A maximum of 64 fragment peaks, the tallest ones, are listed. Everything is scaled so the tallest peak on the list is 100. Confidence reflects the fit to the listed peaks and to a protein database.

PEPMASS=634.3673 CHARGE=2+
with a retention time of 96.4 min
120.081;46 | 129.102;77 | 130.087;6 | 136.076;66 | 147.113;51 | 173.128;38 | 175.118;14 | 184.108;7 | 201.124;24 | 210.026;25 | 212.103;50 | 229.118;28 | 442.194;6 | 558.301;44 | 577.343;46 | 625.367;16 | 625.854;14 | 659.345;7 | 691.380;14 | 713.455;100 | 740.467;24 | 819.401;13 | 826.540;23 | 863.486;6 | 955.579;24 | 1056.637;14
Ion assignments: y1 +K = 147.11; y6 = 713.46; y7 +I = 826.54; y8 +E = 955.58; y9 +T = 1056.64; y10(2+) +P = 577.34; b2 +NP = 212.10; b4 +TE = 442.19; y1-H2O = 129.10; y1-NH3 = 130.09; a2 = 184.11; p-NH3(2+) = 625.85; internal EV-CO = 201.12; internal EV = 229.12
Rank 1: NPTEIPEVLKK (high, 99%)
Modified residues: none; Monoisotopic mass: 1266.7184 Da; Mass error: +1.3 ppm; Intensity explained: 60%; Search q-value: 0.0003; Protein: Acetolactate synthase (ilvI, Q88DY8); Residues whose order the peaks leave open: P6-K10

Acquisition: The sample was obtained from Pseudomonas putida KT2440. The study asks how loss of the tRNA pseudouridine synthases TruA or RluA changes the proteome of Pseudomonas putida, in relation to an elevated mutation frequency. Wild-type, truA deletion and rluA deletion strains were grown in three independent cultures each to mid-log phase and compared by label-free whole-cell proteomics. Recorded for this sample: strain: PaW85 (KT2440 isogenic); material: whole cells; genotype: truA deletion; medium: M9 glucose + casamino acids; time: mid-log phase. The digestion used trypsin. Instrument for these spectra: LTQ Orbitrap XL.